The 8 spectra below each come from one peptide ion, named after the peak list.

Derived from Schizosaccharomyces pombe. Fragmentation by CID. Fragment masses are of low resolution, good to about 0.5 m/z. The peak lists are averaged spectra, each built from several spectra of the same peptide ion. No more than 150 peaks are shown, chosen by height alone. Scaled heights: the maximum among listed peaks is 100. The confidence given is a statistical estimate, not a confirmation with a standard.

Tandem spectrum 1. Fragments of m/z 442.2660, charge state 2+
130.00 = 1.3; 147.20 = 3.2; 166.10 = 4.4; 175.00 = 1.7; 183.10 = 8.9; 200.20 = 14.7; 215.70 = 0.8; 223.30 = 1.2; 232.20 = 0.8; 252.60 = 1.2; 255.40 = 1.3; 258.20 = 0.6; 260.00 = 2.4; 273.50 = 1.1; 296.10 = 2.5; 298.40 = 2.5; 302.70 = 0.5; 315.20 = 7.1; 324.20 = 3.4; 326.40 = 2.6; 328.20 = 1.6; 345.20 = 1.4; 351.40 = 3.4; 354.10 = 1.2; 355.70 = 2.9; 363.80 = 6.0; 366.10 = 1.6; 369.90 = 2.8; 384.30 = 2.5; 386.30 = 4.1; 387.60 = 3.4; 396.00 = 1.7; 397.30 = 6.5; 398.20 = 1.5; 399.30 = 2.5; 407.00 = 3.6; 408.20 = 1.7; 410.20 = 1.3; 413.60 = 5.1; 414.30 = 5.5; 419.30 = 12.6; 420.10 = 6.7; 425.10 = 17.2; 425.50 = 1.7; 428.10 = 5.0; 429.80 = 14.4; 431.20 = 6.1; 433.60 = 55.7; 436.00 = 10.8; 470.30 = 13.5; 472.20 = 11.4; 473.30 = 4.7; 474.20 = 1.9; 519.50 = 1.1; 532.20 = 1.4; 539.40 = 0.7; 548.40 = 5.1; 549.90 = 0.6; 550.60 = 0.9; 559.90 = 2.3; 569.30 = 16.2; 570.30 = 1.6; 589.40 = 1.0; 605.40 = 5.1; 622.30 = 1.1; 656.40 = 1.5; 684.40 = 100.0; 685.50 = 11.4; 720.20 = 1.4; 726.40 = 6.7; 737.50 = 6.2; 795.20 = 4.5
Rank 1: AQDVPLIK
Estimated probability: 99%
Protein: Pre-mRNA-splicing factor spp42 (spp42, O14187) | Protein positions: 444-451 | Protein's organism: Schizosaccharomyces pombe
Annotation: 147.20 y1, 183.10 b2-NH3, 200.20 b2, 315.20 b3, 386.30 a4, 397.30 b4-NH3, 398.20 b4-NH3 13C, 407.00 y7++, 414.30 b4, 433.60 prec-H2O++, 470.30 y4, 569.30 y5, 570.30 y5 13C, 684.40 y6, 685.50 y6 13C, 737.50 b7

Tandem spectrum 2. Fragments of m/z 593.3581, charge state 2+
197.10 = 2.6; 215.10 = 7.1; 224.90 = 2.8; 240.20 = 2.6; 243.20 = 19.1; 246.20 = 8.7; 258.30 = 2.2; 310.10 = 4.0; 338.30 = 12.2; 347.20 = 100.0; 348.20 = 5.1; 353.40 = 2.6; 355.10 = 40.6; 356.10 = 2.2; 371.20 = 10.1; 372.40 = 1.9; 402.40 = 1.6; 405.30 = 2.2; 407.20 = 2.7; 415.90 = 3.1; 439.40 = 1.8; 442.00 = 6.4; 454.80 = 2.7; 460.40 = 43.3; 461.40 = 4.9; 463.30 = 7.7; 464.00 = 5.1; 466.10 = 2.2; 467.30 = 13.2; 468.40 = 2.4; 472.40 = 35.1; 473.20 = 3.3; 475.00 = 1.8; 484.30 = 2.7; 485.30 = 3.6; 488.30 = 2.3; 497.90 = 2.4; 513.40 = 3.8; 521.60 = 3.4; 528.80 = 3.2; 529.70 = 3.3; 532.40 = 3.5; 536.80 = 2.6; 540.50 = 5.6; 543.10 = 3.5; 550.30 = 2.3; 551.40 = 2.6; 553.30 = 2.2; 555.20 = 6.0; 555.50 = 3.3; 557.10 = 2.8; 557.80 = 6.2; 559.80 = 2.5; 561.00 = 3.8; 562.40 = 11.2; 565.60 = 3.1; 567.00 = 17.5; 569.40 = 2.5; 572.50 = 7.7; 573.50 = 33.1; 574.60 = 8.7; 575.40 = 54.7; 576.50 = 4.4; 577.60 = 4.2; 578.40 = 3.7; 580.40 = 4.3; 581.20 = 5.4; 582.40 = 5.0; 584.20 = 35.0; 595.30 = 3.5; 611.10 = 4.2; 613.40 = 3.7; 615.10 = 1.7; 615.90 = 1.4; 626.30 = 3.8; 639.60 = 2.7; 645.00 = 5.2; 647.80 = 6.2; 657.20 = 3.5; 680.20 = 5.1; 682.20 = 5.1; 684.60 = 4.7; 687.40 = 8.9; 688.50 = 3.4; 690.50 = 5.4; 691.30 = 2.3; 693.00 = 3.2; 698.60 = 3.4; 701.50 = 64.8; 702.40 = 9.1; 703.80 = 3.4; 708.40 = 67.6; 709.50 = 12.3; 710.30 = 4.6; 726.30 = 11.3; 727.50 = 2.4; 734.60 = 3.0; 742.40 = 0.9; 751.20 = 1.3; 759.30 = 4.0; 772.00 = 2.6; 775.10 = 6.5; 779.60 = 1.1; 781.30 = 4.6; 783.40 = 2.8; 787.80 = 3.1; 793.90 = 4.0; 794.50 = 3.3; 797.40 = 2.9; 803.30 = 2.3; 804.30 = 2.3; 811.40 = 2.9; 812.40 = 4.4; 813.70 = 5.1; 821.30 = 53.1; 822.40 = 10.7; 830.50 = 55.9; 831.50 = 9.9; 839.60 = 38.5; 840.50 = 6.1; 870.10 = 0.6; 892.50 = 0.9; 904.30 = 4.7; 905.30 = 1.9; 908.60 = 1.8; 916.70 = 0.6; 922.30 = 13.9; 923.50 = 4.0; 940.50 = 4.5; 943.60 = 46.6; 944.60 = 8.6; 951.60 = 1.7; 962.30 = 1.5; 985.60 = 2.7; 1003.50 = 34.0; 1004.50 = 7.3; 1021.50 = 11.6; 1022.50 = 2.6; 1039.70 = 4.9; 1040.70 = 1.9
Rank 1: EILEQLLTVK
Estimated probability: 99%
Protein: Protein get1 (get1, Q9HGM2) | Protein positions: 48-57 | Protein's organism: Schizosaccharomyces pombe
Annotation: 243.20 b2, 246.20 y2, 338.30 b3-H2O, 347.20 y3, 460.40 y4, 461.40 y4 13C, 467.30 b4-H2O, 468.40 b4-H2O 13C, 472.40 y8++, 485.30 b4, 573.50 y5, 574.60 y5 13C, 584.20 prec-H2O++, 613.40 b5, 701.50 y6, 702.40 y6 13C, 708.40 b6-H2O, 709.50 b6-H2O 13C, 726.30 b6, 830.50 y7, 831.50 y7 13C, 839.60 b7, 840.50 b7 13C, 940.50 b8, 943.60 y8, 944.60 y8 13C

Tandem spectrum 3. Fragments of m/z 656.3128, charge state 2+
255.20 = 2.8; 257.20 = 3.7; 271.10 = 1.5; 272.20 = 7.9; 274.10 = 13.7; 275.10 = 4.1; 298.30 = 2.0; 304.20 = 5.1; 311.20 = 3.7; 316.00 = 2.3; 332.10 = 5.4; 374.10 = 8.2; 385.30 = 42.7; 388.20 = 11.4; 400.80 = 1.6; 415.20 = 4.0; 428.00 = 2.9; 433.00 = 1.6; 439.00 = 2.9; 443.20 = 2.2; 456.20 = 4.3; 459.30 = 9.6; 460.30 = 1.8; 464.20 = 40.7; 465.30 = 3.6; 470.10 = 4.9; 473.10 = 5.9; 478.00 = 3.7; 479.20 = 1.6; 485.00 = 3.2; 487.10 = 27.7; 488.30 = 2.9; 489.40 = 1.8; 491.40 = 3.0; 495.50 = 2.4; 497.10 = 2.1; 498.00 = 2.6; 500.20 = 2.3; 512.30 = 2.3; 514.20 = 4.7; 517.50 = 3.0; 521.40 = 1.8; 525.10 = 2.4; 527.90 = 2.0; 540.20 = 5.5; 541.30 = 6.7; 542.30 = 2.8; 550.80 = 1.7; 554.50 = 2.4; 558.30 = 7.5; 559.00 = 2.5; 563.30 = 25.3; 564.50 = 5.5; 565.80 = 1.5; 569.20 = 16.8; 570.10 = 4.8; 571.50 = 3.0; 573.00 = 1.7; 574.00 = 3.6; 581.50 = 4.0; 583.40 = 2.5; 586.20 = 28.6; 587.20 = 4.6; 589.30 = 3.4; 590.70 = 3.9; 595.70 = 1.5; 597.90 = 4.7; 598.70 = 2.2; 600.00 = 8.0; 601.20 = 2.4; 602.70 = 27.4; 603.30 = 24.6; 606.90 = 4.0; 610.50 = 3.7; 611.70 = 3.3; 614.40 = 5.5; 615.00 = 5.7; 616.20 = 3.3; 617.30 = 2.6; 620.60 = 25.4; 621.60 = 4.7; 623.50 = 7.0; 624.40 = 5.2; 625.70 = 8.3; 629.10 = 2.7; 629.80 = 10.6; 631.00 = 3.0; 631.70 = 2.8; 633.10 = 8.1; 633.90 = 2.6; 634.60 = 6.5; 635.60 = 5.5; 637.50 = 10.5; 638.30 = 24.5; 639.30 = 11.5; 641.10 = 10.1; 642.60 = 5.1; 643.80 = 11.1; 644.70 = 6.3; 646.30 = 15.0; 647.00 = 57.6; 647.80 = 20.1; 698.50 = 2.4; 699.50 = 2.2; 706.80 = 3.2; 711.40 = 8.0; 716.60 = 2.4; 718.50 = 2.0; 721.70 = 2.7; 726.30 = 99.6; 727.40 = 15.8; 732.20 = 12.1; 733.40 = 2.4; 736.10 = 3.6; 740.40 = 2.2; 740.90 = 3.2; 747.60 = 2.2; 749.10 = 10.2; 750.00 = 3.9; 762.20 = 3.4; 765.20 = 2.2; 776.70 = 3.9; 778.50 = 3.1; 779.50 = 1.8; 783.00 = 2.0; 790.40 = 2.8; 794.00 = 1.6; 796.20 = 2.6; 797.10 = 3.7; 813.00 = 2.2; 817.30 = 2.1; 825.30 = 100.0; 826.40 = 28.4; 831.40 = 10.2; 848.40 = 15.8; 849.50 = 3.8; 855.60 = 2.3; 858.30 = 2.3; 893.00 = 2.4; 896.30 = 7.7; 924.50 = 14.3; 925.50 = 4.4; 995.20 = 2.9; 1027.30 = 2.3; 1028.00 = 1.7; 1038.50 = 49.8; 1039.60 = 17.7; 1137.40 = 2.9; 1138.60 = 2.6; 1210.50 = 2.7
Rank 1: IC(cam)NVVYVC(cam)ER
Estimated probability: 99%
Protein: Succinate--CoA ligase [ADP-forming] subunit beta, mitochondrial (SPCC1620.08, O94415) | Protein positions: 121-130 | Protein's organism: Schizosaccharomyces pombe
Annotation: 274.10 b2, 304.20 y2, 388.20 b3, 459.30 a4, 464.20 y3, 465.30 y3 13C, 470.10 b4-NH3, 487.10 b4, 488.30 b4 13C, 563.30 y4, 569.20 b5-NH3, 570.10 b5-NH3 13C, 586.20 b5, 587.20 b5 13C, 647.00 prec-H2O++, 726.30 y5, 727.40 y5 13C, 732.20 b6-NH3, 749.10 b6, 750.00 b6 13C, 825.30 y6, 826.40 y6 13C, 831.40 b7-NH3, 848.40 b7, 849.50 b7 13C, 924.50 y7, 925.50 y7 13C, 1038.50 y8, 1039.60 y8 13C, 1137.40 b9, 1138.60 b9 13C

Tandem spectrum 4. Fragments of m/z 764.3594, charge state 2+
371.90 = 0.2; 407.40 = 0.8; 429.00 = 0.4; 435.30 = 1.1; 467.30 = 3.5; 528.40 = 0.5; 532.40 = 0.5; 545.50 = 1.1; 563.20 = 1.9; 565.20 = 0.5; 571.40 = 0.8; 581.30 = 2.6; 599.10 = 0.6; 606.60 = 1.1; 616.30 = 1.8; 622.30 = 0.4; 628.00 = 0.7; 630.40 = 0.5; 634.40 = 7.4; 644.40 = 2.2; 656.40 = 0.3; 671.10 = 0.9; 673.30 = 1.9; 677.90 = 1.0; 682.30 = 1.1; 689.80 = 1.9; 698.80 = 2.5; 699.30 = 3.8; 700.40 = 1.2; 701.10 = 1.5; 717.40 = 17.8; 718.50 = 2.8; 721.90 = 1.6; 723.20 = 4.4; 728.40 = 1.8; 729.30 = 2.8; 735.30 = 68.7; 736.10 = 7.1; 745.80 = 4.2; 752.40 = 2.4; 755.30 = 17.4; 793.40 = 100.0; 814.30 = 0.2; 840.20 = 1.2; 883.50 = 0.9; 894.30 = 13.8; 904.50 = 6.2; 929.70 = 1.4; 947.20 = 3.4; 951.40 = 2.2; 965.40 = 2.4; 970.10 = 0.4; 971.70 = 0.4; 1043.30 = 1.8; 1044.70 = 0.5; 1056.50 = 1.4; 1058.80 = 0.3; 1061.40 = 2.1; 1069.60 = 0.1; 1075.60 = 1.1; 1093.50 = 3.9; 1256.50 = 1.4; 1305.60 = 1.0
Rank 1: ASIYQATPDNPFGF
Estimated probability: 99%
Protein: Actin cytoskeleton-regulatory complex protein sla1 (sla1, O13736) | Protein positions: 1407-1420 | Protein's organism: Schizosaccharomyces pombe
Annotation: 467.30 y4, 581.30 y5, 634.40 b6, 717.40 b7-H2O, 718.50 b7-H2O 13C, 735.30 b7, 755.30 prec-H2O++, 793.40 y7, 894.30 y8, 965.40 y9, 1061.40 b10, 1093.50 y10

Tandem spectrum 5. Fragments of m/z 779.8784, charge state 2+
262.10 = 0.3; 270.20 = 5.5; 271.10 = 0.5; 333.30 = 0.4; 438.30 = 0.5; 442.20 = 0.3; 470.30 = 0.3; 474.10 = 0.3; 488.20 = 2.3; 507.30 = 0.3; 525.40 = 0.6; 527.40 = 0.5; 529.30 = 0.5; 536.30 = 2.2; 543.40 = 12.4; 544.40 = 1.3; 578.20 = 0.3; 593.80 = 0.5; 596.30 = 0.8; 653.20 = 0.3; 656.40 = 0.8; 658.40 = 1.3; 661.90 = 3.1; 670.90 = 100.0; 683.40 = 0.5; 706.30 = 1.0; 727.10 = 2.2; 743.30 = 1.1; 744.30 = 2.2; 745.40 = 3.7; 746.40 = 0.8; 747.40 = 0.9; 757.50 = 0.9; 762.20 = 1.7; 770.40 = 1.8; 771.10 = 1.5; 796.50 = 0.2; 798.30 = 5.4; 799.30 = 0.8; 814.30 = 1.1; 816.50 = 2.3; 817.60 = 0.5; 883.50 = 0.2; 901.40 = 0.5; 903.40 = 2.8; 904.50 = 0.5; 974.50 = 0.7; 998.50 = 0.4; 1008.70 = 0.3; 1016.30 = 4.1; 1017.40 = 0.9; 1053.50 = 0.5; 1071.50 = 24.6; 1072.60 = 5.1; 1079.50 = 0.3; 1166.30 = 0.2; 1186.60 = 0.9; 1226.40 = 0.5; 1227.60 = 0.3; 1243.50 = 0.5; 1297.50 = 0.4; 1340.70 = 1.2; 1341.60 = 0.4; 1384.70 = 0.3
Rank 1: FAPGDPASASDPIASR
Estimated probability: 90%
Protein: Probable proline dehydrogenase, mitochondrial (SPCC70.03c, O74524) | Protein positions: 367-382 | Protein's organism: Schizosaccharomyces pombe
Annotation: 488.20 b5, 536.30 y11++, 543.40 y5, 544.40 y5 13C, 661.90 y14-H2O++, 670.90 y14++, 745.40 y7, 746.40 y7 13C, 798.30 y8-H2O, 799.30 y8-H2O 13C, 816.50 y8, 817.60 y8 13C, 903.40 y9, 904.50 y9 13C, 1016.30 b11, 1017.40 b11 13C, 1071.50 y11, 1072.60 y11 13C

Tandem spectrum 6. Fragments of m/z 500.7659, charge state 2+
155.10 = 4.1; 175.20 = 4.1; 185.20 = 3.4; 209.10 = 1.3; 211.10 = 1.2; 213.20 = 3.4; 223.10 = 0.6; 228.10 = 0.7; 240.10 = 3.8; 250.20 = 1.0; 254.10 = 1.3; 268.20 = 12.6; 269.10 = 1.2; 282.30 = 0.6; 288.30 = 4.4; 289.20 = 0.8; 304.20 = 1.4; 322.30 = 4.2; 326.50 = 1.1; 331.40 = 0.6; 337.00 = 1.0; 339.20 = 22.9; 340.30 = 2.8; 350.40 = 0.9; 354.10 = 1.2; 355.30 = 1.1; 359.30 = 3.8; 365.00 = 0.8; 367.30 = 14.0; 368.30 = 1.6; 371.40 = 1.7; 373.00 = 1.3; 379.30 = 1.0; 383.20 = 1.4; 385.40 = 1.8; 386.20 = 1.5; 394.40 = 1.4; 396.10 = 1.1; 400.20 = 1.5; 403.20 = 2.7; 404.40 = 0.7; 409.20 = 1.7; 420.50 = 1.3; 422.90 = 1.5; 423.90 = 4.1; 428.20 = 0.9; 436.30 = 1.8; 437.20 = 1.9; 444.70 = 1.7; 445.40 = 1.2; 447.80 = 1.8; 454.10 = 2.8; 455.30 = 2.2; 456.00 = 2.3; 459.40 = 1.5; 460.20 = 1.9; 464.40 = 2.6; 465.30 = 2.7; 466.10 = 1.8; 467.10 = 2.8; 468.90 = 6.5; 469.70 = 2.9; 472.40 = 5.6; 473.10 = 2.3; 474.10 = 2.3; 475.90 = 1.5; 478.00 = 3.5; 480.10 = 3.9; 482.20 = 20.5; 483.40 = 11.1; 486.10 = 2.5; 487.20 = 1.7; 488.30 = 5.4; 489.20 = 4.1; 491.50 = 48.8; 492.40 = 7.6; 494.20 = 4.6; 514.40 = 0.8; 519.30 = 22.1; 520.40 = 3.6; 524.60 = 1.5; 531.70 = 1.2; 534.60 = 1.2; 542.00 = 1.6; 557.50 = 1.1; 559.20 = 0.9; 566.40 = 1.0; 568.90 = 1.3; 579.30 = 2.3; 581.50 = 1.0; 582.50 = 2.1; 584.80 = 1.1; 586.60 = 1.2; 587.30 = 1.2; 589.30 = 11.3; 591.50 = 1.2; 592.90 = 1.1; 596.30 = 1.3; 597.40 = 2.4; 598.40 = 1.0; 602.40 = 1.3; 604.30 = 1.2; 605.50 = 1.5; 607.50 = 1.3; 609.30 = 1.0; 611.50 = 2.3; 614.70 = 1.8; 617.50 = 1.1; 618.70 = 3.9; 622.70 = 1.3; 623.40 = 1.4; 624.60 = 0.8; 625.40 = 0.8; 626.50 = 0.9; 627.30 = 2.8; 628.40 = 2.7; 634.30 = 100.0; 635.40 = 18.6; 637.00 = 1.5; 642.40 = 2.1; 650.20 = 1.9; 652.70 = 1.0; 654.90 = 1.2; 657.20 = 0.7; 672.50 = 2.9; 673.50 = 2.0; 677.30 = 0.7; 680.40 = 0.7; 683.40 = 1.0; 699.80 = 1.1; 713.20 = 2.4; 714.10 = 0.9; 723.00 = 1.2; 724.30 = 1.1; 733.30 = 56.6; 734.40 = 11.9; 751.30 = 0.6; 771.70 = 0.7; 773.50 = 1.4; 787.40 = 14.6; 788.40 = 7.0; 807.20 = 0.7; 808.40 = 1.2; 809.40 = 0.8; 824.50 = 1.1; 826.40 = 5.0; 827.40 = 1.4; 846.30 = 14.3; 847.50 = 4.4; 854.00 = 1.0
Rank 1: GPLVDC(cam)ALR
Estimated probability: 99%
Protein: Protein arginine N-methyltransferase skb1 (skb1, P78963) | Protein positions: 336-344 | Protein's organism: Schizosaccharomyces pombe
Annotation: 155.10 b2, 175.20 y1, 240.10 a3, 268.20 b3, 288.30 y2, 339.20 a4, 359.30 y3, 367.30 b4 or y6++, 482.20 b5, 491.50 prec-H2O++, 519.30 y4, 520.40 y4 13C, 634.30 y5, 635.40 y5 13C, 642.40 b6, 713.20 b7, 714.10 b7 13C, 733.30 y6, 734.40 y6 13C, 826.40 b8, 827.40 b8 13C, 846.30 y7

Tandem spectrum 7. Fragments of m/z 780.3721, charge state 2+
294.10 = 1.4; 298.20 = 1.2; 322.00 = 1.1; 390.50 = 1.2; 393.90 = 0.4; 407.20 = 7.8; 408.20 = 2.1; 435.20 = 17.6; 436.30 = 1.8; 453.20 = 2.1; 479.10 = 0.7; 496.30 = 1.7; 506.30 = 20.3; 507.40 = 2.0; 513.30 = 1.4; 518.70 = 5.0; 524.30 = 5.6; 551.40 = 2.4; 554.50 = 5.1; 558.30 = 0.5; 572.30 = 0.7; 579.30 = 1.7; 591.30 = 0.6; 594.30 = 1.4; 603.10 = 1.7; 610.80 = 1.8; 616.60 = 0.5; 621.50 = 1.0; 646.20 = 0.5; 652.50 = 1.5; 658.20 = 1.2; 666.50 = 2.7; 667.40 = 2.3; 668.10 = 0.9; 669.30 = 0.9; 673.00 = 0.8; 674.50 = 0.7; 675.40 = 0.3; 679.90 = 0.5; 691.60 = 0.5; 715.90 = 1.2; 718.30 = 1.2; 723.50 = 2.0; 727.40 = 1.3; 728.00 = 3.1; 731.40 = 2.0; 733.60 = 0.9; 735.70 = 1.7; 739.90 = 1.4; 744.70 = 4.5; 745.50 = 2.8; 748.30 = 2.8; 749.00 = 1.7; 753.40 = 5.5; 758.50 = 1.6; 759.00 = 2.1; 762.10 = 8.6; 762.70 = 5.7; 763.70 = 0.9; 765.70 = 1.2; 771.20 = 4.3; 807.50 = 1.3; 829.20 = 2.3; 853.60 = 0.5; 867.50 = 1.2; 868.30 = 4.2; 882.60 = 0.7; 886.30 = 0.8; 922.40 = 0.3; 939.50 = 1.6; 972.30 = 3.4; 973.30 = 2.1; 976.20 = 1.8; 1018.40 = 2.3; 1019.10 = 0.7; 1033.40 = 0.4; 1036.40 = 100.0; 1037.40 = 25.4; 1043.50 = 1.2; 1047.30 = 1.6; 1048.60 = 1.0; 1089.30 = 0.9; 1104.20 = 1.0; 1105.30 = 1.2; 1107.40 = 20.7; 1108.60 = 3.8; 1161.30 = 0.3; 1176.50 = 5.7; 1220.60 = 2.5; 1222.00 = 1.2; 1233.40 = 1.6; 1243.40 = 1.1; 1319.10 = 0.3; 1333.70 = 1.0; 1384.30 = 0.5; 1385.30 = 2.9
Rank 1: EPLLAPADSDTM(ox)AGR
Estimated probability: 99%
Protein: FAS1 domain-containing protein fsc1 (fsc1, O94439) | Protein positions: 706-720 | Protein's organism: Schizosaccharomyces pombe
Annotation: 435.20 b4-H2O, 436.30 b4-H2O 13C, 453.20 b4, 506.30 b5-H2O, 507.40 b5-H2O 13C, 518.70 y10++, 524.30 b5, 551.40 y5, 554.50 y11++, 666.50 y6, 753.40 y7, 868.30 y8, 1018.40 y10-H2O, 1036.40 y10, 1037.40 y10 13C, 1107.40 y11, 1108.60 y11 13C, 1220.60 y12

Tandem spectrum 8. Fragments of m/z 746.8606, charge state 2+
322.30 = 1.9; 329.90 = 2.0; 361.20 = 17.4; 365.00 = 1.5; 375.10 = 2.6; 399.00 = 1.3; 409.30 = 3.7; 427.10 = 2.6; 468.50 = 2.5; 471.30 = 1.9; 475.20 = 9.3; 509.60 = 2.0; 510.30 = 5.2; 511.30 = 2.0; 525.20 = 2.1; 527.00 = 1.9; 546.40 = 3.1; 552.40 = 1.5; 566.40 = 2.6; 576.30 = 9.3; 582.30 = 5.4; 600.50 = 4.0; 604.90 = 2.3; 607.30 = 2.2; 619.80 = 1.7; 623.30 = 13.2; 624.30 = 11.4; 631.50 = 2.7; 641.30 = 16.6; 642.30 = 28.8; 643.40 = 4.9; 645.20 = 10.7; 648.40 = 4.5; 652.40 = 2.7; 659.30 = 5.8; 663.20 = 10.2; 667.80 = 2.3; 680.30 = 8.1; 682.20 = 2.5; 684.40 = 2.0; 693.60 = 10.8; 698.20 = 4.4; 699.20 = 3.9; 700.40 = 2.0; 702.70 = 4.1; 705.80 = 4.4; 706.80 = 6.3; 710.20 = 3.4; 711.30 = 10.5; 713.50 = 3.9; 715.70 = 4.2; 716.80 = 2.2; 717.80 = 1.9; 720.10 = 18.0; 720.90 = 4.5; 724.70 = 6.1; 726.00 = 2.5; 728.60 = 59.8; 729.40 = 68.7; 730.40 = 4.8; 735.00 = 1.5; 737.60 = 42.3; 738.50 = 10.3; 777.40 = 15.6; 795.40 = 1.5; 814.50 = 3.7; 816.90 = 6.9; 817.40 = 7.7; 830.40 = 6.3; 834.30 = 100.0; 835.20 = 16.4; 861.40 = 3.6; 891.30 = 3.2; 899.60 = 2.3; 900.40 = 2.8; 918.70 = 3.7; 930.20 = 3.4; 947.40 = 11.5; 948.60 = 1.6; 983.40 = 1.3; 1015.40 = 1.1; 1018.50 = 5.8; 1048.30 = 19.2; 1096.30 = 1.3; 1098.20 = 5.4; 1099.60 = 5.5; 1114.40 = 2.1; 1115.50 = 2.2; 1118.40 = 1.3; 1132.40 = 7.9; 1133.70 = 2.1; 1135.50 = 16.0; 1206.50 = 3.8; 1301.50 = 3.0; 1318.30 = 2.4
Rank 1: ANTASTIGNSTNWR
Estimated probability: 99%
Protein: Mitochondrial inner membrane protein oxa1-1 (oxa101, O14300) | Protein positions: 228-241 | Protein's organism: Schizosaccharomyces pombe
Annotation: 361.20 y2, 427.10 b5-H2O, 475.20 y3, 576.30 y4, 641.30 b7-H2O, 642.30 b7-NH3, 643.40 b7-NH3 13C, 645.20 y5-H2O or y12-H2O++, 659.30 b7, 663.20 y5, 698.20 b8-H2O, 711.30 y13++, 737.60 prec-H2O++, 777.40 y6, 817.40 y7-NH3, 830.40 b9, 834.30 y7, 835.20 y7 13C, 900.40 b10-NH3, 947.40 y8, 948.60 y8 13C, 1018.50 b11, 1048.30 y9, 1114.40 b12-H2O, 1115.50 b12-NH3, 1132.40 b12, 1135.50 y10, 1206.50 y11, 1301.50 b13-NH3